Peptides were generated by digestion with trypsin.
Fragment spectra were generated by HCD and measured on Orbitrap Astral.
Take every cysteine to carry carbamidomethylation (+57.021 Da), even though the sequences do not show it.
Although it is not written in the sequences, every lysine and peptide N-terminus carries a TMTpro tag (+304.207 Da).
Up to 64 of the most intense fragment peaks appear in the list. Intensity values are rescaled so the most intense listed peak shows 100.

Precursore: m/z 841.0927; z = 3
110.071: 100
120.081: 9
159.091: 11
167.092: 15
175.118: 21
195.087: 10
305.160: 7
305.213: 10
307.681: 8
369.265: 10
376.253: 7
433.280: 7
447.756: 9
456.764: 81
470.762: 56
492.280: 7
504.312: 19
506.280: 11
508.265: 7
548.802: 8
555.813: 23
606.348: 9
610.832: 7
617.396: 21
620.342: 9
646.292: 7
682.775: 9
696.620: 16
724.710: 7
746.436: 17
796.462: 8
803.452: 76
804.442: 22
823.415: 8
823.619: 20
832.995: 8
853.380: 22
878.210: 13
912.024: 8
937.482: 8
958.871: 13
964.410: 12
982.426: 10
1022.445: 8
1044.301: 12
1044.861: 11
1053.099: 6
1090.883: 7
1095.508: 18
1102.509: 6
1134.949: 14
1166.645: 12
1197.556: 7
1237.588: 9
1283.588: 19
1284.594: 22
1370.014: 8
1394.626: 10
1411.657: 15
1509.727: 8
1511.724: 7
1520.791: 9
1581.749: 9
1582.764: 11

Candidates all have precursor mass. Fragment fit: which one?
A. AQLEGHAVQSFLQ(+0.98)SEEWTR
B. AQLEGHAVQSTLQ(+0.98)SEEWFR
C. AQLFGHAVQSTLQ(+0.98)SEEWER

B
b and y ion matches: 12 for A, 16 for B and 5 for C.

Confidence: secure
Peak annotations: imm(H) = 110.071 | imm(F) = 120.081 | imm(W) = 159.091 | int(GH-CO) = 167.092 | y1 = 175.118 | int(GH) = 195.087 | y2-NH3 = 305.160 | whole tag = 305.213 | b1 = 376.253 | b6 2+ = 470.762 | b2 = 504.312 | b7 2+ = 506.280 | y3 = 508.265 | b8 2+ = 555.813 | b9-H2O 2+ = 610.832 | b3 = 617.396 | b4 = 746.436 | b5 = 803.452 | y6 = 853.380 | y7-H2O = 964.410 | y7 = 982.426 | y8 = 1095.508 | y10 = 1283.588 | y10 iso1 = 1284.594 | y11-NH3 = 1394.626 | y11 = 1411.657 | y13 = 1581.749 | y13 iso1 = 1582.764